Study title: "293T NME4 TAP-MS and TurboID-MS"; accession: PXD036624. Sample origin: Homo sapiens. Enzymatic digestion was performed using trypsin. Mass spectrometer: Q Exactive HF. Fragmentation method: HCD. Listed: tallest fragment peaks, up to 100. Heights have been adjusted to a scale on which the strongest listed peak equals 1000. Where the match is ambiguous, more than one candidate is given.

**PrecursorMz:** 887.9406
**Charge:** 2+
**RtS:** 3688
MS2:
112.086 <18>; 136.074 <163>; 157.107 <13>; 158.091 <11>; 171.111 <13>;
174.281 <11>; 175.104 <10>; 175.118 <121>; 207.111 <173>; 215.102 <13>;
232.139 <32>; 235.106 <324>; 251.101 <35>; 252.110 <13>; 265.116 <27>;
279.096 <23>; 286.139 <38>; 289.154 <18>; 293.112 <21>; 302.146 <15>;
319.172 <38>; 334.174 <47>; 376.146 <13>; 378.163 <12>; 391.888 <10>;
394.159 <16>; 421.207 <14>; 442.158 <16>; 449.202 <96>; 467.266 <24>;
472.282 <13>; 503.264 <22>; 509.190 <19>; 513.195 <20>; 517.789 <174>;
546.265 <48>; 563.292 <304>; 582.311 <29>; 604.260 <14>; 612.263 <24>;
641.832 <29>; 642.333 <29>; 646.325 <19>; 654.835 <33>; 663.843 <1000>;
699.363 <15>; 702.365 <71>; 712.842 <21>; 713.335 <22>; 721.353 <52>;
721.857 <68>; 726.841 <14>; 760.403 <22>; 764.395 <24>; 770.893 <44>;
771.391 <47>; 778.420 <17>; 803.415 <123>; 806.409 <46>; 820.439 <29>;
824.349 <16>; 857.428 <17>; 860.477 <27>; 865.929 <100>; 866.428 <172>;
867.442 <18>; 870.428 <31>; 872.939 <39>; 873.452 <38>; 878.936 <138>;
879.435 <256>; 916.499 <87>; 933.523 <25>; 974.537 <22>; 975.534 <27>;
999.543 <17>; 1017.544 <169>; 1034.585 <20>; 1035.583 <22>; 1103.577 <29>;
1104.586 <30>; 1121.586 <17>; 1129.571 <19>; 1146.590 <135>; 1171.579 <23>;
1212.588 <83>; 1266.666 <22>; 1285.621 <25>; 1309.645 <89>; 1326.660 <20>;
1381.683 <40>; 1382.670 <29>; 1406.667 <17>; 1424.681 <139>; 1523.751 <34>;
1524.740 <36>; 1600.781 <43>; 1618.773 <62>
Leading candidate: YAVDYETLTRPFSGR
Confidence in the match: secure, 99%
Calculated mass: 1773.8686 Da; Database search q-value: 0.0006; Protein: Small ribosomal subunit protein mS34 (MRPS34, P82930); Location: 34-48; Measured neutral mass: 1773.867 Da; Termini: one end was not made by the enzyme; Order not shown by the fragments: T9-R10
Fragment ions: 663.84 = y_11++, 235.11 = b_2+, 563.29 = y_5+, 879.44 = precursor-NH3++, 517.79 = y_9++, 207.11 = a_2+, 1017.54 = y_9-NH3+, 136.07 = Y immonium, 1424.68 = y_12-NH3+, 878.94 = precursor-H2O++, 1146.59 = y_10-NH3+, 803.42 = y_7-NH3+, 175.12 = y_1+, 449.20 = b_4+, 1309.65 = b_11+, 916.50 = y_8-NH3+, 1212.59 = b_10+, 702.37 = y_6-NH3+, 721.86 = y_12++ isotope, 721.35 = y_12++, 546.27 = y_5-NH3+, 771.39 = y_13++ isotope, 334.17 = b_3+, 806.41 = y_14++, 770.89 = y_13++, 319.17 = y_3+, 286.14 = internal-AVD, 251.10 = internal-DY-CO, 1523.75 = y_13-NH3+, 654.84 = y_11-H2O++, 232.14 = y_2+, 582.31 = y_10++, 820.44 = y_7+, 265.12 = internal-YE-CO, 933.52 = y_8+, 467.27 = y_8++, 612.26 = b_5+, 279.10 = internal-DY, 1035.58 = y_9+ isotope, 293.11 = internal-YE, 712.84 = y_12-NH3++, 1326.66 = y_11+, 1034.59 = y_9+, 646.33 = b_11-H2O++, 509.19 = internal-DYET, 112.09 = R-NH3 immonium, 394.16 = internal-YET, 824.35 = b_7-H2O+, 302.15 = y_3-NH3+, 421.21 = a_4+, 171.11 = internal-AV, 157.11 = y_1-H2O+, 376.15 = internal-YET-H2O, 215.10 = internal-VD, 378.16 = internal-VDY, 158.09 = y_1-NH3+